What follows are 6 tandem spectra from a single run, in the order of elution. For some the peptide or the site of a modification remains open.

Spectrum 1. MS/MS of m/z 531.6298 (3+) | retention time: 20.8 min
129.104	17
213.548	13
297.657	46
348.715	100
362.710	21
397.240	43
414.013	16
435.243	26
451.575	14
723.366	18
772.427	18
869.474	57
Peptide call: DRKNPLPPSVGVADK - weak
Ion assignments: 129.104 = y1-H2O | 297.657 = b5-NH3++ | 362.710 = b6++ | 435.243 = y9++ | 772.427 = y8 | 869.474 = y9

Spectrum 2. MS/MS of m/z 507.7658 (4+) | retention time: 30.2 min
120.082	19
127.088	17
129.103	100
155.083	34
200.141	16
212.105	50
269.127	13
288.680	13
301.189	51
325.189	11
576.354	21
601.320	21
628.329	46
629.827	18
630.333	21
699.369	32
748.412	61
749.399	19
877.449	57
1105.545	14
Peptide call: VKGDLDAAGPNLEGDFKGPK - strong
Modifications: none; Calculated mass: 2027.0324 Da; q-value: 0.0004; Taxon: Mus musculus; Residues whose order the peaks leave open: V1-D6, P10-L12, G14-D15, F16-K17, G18-K20
Ion assignments: 120.082 = imm. F | 127.088 = int(GP-CO) | 129.103 = y1-H2O | 155.083 = int(GP) | 212.105 = int(PN) | 269.127 = int(GPN) | 288.680 = y5++ | 301.189 = y3 | 325.189 = int(PNL) | 576.354 = y5 | 601.320 = y11++ | 628.329 = b6 | 629.827 = y12++ | 630.333 = y12++ 13C | 699.369 = b7 | 748.412 = y7 | 877.449 = y8

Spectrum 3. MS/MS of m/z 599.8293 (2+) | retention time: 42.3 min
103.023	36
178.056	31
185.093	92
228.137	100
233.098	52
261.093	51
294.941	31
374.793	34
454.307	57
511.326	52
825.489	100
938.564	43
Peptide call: EMLNISGPPLK - strong
Modifications: none; Calculated mass: 1197.6427 Da; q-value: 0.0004; Taxon: Mus musculus; Residues whose order the peaks leave open: E1-M2, N4-S6, P8-K11
Ion assignments: 228.137 = int(LN) | 233.098 = a2 | 261.093 = b2 | 454.307 = y4 | 511.326 = y5 | 825.489 = y8 | 938.564 = y9

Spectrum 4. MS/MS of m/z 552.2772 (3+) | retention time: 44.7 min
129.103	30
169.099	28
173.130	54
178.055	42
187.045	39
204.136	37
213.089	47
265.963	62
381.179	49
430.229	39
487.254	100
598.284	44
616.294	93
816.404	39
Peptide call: VDIEAPDVSIEGPEGK - strong
Modifications: none; Calculated mass: 1653.8097 Da; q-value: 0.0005; Taxon: Mus musculus; Residues whose order the peaks leave open: V1-V8, S9-I10, P13-E14, G15-K16
Ion assignments: 129.103 = y1-H2O | 204.136 = y2 | 213.089 = int(PD) | 430.229 = y4 | 487.254 = y5 | 598.284 = y6-H2O | 616.294 = y6 | 816.404 = y8

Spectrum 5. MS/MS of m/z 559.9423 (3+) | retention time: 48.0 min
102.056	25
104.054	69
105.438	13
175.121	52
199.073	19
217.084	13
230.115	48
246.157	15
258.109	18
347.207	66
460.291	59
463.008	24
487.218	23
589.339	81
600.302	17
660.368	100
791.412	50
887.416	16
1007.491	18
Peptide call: TQEQLASEMAELTAR - very strong
Modifications: none; Calculated mass: 1676.8039 Da; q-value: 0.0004; Taxon: Mus musculus; Residues whose order the peaks leave open: T1-Q2, E3-Q4, S7-E8
Ion assignments: 102.056 = imm. E | 104.054 = imm. M | 175.121 = y1 | 199.073 = int(SE-H2O) | 217.084 = int(SE) | 230.115 = b2 | 246.157 = y2 | 258.109 = int(QE) | 347.207 = y3 | 460.291 = y4 | 487.218 = b4 | 589.339 = y5 | 600.302 = b5 | 660.368 = y6 | 791.412 = y7 | 887.416 = b8 | 1007.491 = y9

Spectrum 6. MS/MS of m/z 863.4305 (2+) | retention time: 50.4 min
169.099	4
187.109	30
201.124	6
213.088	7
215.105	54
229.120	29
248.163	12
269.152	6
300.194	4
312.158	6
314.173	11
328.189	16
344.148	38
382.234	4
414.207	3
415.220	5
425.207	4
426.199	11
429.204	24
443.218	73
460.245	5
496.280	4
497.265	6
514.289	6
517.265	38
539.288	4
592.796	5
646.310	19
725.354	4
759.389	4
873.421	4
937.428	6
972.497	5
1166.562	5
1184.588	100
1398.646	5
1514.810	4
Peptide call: VDIDVPDVNIEGPDTK - very strong
Modifications: none; Calculated mass: 1724.8469 Da; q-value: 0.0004; Taxon: Mus musculus; Residues whose order the peaks leave open: V1-D2, P6-D7, P13-D14, T15-K16
Ion assignments: 187.109 = a2 | 201.124 = int(DI-CO) | 213.088 = int(PD) | 215.105 = b2 | 229.120 = int(DI) | 248.163 = y2 | 300.194 = a3 | 312.158 = int(DVP) | 328.189 = b3 | 344.148 = int(DID) | 415.220 = a4 | 425.207 = b4-H2O | 426.199 = int(PDVN) | 443.218 = b4 | 460.245 = y4 | 517.265 = y5 | 539.288 = int(PDVNI) | 592.796 = y11++ | 646.310 = y6 | 759.389 = y7 | 873.421 = y8 | 972.497 = y9 | 1166.562 = y11-H2O | 1184.588 = y11

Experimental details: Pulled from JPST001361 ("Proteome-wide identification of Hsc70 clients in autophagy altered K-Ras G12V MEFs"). Sampled organism(s): Mus musculus. The study identifies proteins bound to the chaperone Hsc70 in mouse embryonic fibroblasts carrying oncogenic K-Ras G12V, in cells with altered autophagy. Hsc70 complexes were co-immunoprecipitated and analysed by quantitative nano-LC-MS/MS. Four sample groups were each run in triplicate. The proteins underwent trypsin digestion. The instrument in this experiment was Q Exactive.